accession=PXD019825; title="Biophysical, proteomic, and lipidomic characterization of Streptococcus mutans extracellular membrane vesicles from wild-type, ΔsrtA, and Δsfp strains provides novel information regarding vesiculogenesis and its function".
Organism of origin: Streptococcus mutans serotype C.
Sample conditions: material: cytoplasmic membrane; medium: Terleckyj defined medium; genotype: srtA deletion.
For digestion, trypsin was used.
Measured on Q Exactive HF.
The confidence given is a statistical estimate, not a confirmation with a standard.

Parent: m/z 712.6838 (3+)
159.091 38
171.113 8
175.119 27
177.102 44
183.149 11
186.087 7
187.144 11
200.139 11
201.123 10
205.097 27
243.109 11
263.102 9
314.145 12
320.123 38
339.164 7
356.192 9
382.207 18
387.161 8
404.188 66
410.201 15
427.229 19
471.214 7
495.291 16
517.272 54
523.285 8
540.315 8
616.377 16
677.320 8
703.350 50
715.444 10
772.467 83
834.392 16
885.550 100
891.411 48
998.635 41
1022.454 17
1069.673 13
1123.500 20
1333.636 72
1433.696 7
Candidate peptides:
1. GFDLGNAKPITMGMWIGGDR, confident
Modified residues: none; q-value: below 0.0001; Protein's organism: Streptococcus mutans; Neutral mass: 2135.030 Da
Peak identities:
- 1333.636: y12
- 404.188: y4
- 517.272: y5
- 703.350: y6
- 891.411: y8
- 177.102: a2
- 320.123: b3
- 159.091: immonium W
- 175.119: y1
- 205.097: b2
- 1123.500: y10
- 1022.454: y9
- 834.392: y7
- 243.109: GNA internal
- 200.139: AK internal
- 263.102: FD internal
- 387.161: y4-NH3
- 1433.696: b14
- 186.087: NA internal
Looks chimeric with: LGANAILGVSIAVAR (2+, m/z 712.93): b2 171.113, b4 356.192, b5 427.229, b6 540.315, y6 616.377, y7 715.444, y8 772.467, y9 885.550, y10 998.635, y11 1069.673